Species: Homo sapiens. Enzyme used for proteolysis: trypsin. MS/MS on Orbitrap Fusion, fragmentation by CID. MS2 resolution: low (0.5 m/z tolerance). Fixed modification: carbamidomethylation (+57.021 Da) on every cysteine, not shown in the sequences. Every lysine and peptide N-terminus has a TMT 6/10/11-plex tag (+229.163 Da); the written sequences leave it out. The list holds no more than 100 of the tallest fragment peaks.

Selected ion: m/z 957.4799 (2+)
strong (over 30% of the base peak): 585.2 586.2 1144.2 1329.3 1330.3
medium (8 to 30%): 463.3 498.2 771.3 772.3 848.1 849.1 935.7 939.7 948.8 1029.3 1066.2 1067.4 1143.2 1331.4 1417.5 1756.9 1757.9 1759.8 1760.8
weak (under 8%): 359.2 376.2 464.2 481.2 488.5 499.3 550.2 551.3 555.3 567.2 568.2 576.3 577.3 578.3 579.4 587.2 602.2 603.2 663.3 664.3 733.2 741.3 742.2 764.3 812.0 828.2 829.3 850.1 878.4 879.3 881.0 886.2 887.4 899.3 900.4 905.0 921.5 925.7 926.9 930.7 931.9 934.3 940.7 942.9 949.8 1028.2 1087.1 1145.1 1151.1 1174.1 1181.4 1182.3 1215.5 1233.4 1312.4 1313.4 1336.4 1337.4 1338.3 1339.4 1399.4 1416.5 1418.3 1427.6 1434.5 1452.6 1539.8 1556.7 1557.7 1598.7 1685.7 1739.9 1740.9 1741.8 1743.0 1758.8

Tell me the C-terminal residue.
Lysine, i.e. K.

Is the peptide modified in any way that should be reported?
Modifications to report: none.

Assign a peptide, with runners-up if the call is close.
EENMDTSNTSISK (near certain)

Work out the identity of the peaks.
{"y1": 376.2, "y2": 463.3, "y3": 576.3, "y4": 663.3, "y5": 764.3, "y6": 878.4, "y8": 1066.2, "y9": 1181.4, "y10": 1312.4, "b3": 602.2, "b4": 733.2, "b5": 848.1, "b3-17": 585.2, "b9-18": 1233.4, "b11-17": 1434.5, "y2+i": 464.2, "b3-17+i": 586.2, "b5+i": 849.1, "y9+i": 1182.3, "y10+i": 1313.4}

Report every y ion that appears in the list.
y1, y2, y3, y4, y5, y6, y8, y9 and y10.

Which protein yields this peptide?
La-related protein 7 (LARP7, Q4G0J3), residues 238 to 250.

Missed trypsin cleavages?
None.

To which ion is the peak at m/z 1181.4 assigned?
The ion observed at m/z 1181.4 is y9. It represents the last 9 residues (DTSNTSISK), charge 1+.